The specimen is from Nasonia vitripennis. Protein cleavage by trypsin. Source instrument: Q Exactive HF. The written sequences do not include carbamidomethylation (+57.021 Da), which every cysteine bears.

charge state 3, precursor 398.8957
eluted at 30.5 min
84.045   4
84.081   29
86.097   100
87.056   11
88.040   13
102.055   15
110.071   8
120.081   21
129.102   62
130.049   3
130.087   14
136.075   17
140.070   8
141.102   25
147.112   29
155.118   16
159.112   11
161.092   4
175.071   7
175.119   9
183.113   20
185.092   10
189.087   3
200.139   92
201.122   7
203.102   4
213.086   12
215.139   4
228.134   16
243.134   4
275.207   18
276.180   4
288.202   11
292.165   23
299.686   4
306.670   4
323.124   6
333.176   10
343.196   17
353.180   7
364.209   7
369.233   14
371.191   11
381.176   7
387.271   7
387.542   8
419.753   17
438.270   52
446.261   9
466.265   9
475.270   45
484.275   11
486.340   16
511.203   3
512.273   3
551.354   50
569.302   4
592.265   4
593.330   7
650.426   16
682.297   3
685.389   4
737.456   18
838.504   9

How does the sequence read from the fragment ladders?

Precursor at m/z 398.8957 and 3+, hence neutral mass 1193.665 Da.

y series, C-terminal residue first, counted from water plus a proton (19.018):
y1 147.112: +128.094 = K
y2 275.207: +128.095 = K
y3 438.270: +163.063 = Y
y4 551.354: +113.084 = L/I
y5 650.426: +99.072 = V
y6 737.456: +87.030 = S
y7 838.504: +101.048 = T
Last y ion to whole peptide (MH+): 356.17 = a stretch of undetermined residues

The steps fix <gap 356.17>TSVLYKK, where a mass stands for residues that they leave open. L is written for L/I.

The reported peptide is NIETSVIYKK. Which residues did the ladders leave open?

356.17 = NIE (calculated 356.170)
Its calculated mass is 1193.666 Da, and the precursor gives 1193.665.

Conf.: very strong
Peak annotations:
84.045 → Imm-E-H2O
84.081 → Imm-K-NH3
86.097 → Imm-L/I
87.056 → a1
102.055 → Imm-E
129.102 → y1-H2O
130.087 → y1-NH3
136.075 → Imm-Y
147.112 → y1
161.092 → TS-CO internal
189.087 → TS internal
200.139 → a2
215.139 → IE-CO internal
228.134 → b2
243.134 → IE internal
275.207 → y2
276.180 → y4 2+
292.165 → YK internal
369.233 → y6 2+
419.753 → y7 2+
438.270 → y3
475.270 → y8-H2O 2+
484.275 → y8 2+
551.354 → y4
650.426 → y5
737.456 → y6
838.504 → y7